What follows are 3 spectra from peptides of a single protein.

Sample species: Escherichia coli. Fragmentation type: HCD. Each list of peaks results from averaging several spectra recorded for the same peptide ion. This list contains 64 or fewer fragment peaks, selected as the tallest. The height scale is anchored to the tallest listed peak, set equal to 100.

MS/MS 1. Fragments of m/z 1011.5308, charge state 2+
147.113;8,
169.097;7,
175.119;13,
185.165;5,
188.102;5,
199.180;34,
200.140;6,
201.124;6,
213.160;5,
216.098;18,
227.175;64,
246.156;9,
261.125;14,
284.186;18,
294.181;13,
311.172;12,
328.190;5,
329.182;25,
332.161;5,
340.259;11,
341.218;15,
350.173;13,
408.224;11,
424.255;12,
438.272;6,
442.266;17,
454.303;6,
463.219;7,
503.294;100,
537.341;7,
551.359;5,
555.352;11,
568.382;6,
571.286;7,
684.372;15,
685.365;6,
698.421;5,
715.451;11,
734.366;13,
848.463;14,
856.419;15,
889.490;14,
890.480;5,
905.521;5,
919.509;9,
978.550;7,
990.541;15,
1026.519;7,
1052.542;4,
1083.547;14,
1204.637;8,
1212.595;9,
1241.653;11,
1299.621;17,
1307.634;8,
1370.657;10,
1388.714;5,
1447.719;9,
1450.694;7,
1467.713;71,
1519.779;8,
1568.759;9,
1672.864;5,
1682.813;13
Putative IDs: {"ILINTPASQ(+0.98)GGIGDLYNFK": "confident"}
Labelled peaks:
y14	1467.713
b2	227.175
a2	199.180
internal INT	329.182
internal NT	216.098
internal LINT	442.266
y12	1299.621
y7	856.419
internal LIN	341.218
y5	684.372
y10	1083.547
y16	1682.813
y14²⁺	734.366
y2	294.181
internal INT-H2O	311.172
b5	555.352
y3	408.224
b3	340.259
y13	1370.657
y15	1568.759
y11	1212.595
y1	147.113
y14-NH3	1450.694
y4	571.286
b5-H2O	537.341
y9	1026.519
internal PA	169.097
y5 isotope	685.365
b4	454.303
internal NT-CO	188.102

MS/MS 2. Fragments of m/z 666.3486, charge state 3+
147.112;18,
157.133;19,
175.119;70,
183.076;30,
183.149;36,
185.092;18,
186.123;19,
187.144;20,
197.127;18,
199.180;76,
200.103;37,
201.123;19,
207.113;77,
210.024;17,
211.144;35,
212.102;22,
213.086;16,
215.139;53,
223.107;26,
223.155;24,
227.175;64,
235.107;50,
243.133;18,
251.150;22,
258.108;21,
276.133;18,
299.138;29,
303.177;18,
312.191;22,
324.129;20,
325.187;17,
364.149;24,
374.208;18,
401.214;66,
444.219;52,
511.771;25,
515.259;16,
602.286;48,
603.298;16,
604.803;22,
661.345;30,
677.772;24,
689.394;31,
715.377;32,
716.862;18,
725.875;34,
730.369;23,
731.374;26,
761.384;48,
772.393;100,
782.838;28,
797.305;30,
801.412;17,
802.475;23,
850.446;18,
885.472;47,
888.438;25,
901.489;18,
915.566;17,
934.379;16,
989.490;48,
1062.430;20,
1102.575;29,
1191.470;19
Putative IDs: {"RRYAEIADHLGLSAPGDR": "confident"}
Labelled peaks:
y8	772.393
y1	175.119
y4	444.219
y6	602.286
y15²⁺	761.384
y9	885.472
y7	715.377
y13²⁺	661.345
y10²⁺	511.771
internal YAE	364.149
y12²⁺	604.803
internal ADH	324.129
y14-H2O²⁺	716.862
y6 isotope	603.298
y5	515.259

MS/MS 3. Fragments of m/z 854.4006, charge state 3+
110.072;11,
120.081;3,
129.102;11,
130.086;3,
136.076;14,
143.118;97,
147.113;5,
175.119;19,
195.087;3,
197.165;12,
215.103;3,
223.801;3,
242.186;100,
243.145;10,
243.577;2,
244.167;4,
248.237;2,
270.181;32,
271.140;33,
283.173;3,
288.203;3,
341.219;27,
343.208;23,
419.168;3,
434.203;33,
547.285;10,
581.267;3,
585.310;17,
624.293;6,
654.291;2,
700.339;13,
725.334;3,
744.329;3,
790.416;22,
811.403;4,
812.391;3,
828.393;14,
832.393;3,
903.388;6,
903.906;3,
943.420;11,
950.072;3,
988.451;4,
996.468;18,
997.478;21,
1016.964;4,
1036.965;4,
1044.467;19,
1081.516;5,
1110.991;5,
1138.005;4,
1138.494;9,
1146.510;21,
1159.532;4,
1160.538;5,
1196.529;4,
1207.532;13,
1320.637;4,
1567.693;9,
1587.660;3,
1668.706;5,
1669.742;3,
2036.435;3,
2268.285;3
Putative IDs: {"(+57.02)-LVAMGGIGHTS(+57.02)CLYTDQDNQPAR": "confident"}
Labelled peaks:
a2	242.186
a1	143.118
b2	270.181
b3	341.219
y3	343.208
y21²⁺	1146.510
y9	1044.467
y1	175.119
y5	585.310
imm(Y)	136.076
y7	828.393
y6	700.339
y10	1207.532
y8	943.420
imm(H)	110.072
y21-NH3²⁺ isotope	1138.494
y13	1567.693
y15²⁺	903.388
y20²⁺	1110.991
y17²⁺	988.451
y21-NH3²⁺	1138.005
y18²⁺	1016.964
b19-H2O²⁺	1036.965
internal GH	195.087

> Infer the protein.
Bifunctional aldehyde-alcohol dehydrogenase AdhE (adhE, P0A9Q7).

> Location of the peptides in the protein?
LVAMGGIGHTSCLYTDQDNQPAR (359-381), ILINTPASQGGIGDLYNFK (394-412), RRYAEIADHLGLSAPGDR (773-790).

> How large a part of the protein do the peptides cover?
60 of 891 residues, which is 7%.